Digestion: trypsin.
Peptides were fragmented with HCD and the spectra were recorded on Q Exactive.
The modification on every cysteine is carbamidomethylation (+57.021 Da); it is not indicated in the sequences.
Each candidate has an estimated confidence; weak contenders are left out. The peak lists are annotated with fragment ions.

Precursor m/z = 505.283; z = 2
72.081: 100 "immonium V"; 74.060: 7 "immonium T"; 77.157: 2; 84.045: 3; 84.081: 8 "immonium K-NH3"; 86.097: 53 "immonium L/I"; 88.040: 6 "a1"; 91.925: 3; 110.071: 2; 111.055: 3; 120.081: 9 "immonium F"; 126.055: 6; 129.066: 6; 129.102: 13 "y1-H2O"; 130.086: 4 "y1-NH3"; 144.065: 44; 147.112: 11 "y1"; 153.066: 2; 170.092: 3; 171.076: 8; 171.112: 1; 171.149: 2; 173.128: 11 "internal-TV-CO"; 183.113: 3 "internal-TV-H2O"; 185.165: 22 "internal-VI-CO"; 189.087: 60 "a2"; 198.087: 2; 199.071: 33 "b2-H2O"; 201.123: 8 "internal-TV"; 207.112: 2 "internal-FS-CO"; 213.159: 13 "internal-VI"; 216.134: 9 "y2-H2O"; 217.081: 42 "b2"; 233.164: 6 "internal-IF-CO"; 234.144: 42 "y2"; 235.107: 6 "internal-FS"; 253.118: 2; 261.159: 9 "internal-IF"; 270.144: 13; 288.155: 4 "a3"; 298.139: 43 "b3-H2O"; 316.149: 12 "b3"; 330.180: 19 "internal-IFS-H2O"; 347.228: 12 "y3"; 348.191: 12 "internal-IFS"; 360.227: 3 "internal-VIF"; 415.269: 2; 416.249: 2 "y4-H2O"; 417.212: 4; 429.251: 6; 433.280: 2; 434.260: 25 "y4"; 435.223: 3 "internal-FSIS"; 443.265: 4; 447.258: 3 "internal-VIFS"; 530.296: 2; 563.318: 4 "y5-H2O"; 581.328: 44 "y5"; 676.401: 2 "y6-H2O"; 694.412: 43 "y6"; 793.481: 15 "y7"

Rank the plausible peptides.
DTVIFSISK, almost certain

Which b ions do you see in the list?
b2 and b3.

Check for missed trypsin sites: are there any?
No missed sites.

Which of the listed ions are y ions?
y1, y2, y3, y4, y5, y6 and y7.